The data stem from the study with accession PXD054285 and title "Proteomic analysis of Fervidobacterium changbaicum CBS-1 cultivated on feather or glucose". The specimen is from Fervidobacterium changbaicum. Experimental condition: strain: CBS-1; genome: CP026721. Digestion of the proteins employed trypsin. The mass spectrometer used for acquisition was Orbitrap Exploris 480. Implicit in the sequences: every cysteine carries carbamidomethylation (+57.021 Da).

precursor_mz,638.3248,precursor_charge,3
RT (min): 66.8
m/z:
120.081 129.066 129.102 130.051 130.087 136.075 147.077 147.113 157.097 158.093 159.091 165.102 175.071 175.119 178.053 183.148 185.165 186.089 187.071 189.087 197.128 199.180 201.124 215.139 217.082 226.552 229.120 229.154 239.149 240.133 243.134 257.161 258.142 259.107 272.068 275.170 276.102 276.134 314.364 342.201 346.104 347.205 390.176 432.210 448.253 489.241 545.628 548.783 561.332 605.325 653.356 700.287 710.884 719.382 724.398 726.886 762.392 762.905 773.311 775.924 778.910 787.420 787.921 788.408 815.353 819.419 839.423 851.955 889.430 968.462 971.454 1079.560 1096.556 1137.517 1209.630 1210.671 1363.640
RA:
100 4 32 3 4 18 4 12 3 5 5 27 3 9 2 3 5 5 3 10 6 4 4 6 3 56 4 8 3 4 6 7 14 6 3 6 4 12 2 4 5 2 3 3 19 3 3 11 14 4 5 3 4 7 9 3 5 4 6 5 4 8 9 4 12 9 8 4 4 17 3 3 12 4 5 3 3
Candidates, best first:
1) FQNAM(+15.99)GELRDFSLIQK | 90%
PTMs: oxidation on M5 | Elemental formula: C84H133N23O26S | Calculated monoisotopic mass: 1911.9513 Da | Error: +0.7 ppm | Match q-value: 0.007 | Protein match: Large ribosomal subunit protein uL29 (rpmC, A0ABX5QSJ6) | Organism: Fervidobacterium changbaicum | Precursor neutral mass: 1911.953 Da
Matched peaks: 120.081 -> immonium F | 129.102 -> y1-18 | 130.087 -> y1-17 | 147.113 -> y1 | 257.161 -> y2-18 | 258.142 -> y2-17 | 259.107 -> b2-17 | 275.170 -> y2 | 276.102 -> int. AM(+15.99)G | 276.134 -> b2 | 390.176 -> b3 | 653.356 -> y11^2+ | 726.886 -> y12^2+ | 762.392 -> y13^2+ | 787.420 -> y14-64^2+ | 787.921 -> y14-64^2+ M+1 | 819.419 -> y14^2+
Probable co-eluting peptide: DTM(+15.99)LEVIKEDYITTAR [z=3] - 175.119 -> y1 | 217.082 -> b2 | 347.205 -> y3 | 448.253 -> y4 | 561.332 -> y5 | 724.398 -> y6 | 839.423 -> y7 | 968.462 -> y8 | 1096.556 -> y9